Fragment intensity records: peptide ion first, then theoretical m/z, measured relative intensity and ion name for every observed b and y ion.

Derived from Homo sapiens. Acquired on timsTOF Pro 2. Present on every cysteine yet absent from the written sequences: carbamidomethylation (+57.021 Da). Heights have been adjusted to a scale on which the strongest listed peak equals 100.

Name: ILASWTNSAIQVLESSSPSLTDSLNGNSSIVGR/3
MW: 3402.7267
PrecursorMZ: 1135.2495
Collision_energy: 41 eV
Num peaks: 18
232.1404 77 y2
331.2088 77 y3
618.3569 86 y6
672.3715 87 b6
789.4213 68 y8
808.9155 100 y16^2+
873.4465 52 b8
895.9476 78 y18^2+
903.4643 28 y9
939.4636 56 y19^2+
944.4836 67 b9
1057.5676 46 b10
1103.5803 44 y11
1284.6947 10 b12
1319.6550 29 y13
1397.7787 95 b13
1432.7390 24 y14
1616.8239 57 y16

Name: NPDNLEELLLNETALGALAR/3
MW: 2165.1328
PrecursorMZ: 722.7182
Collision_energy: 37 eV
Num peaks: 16
327.1299 37 b3
359.2401 51 y3
430.2773 48 y4
487.2987 100 y5
508.2802 29 y10^2+
600.3828 43 y6
671.4199 51 y7
683.2995 17 b6
772.4676 36 y8
812.3421 35 b7
901.5101 45 y9
925.4261 15 b8
1015.5531 47 y10
1038.5103 34 b9
1128.6372 15 y11
1151.5942 6 b10

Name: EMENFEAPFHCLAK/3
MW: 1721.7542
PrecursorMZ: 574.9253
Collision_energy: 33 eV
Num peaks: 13
218.1499 26 y2
314.6654 21 y5^2+
436.7260 100 y7^2+
472.2446 39 y8^2+
491.2646 22 y4
504.1759 42 b4
610.3000 31 y10^2+
628.3235 19 y5
775.3920 29 y6
780.2869 21 b6
872.4447 43 y7
943.4818 16 y8
1219.5929 12 y10

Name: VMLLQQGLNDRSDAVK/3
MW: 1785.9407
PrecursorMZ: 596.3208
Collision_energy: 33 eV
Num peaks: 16
317.2183 35 y3
509.2698 30 y9^2+
537.7805 31 y10^2+
601.8098 38 y11^2+
665.8391 100 y12^2+
675.3784 60 y6
722.3812 43 y13^2+
778.9232 51 y14^2+
790.4053 47 y7
820.9249 17 b15^2+
844.4434 6 y15^2+
904.4483 27 y8
1074.5538 32 y10
1202.6124 51 y11
1330.6710 23 y12
1443.7550 36 y13

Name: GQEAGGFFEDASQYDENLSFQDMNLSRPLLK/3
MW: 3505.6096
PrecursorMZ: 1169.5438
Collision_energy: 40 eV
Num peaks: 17
315.1299 47 b3
500.2100 100 b6
593.8343 15 y10^2+
647.2784 37 b7
713.4669 38 y6
774.9138 22 y13^2+
794.3468 31 b8
1010.5120 55 y17^2+
1109.4535 33 b11
1186.6613 56 y10
1199.5890 40 y20^2+
1292.6211 31 y22^2+
1357.1423 49 y23^2+
1430.6765 36 y24^2+
1504.2107 28 y25^2+
1561.2322 16 y27^2+
1596.7507 27 y28^2+

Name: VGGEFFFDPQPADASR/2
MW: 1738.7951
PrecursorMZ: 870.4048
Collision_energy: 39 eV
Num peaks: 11
333.1881 42 y3
490.2296 30 b5
616.3049 100 y6
637.2980 66 b6
784.3665 30 b7
841.4163 34 y8
899.3934 49 b8
956.4432 47 y9
1103.5116 23 y10
1124.5048 23 b10
1250.5801 29 y11

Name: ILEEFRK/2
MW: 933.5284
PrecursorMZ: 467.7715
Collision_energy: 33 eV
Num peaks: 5
227.1754 48 b2
450.2823 98 y3
579.3250 48 y4
708.3675 95 y5
821.4516 100 y6

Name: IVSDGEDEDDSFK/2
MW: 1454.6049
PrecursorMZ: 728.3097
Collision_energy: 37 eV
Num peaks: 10
415.2187 70 b4
472.2402 10 b5
611.2672 50 y5
740.3098 49 y6
855.3367 91 y7
984.3793 100 y8
1041.4008 41 y9
1156.4276 52 y10
1243.4597 20 y11
1342.5281 38 y12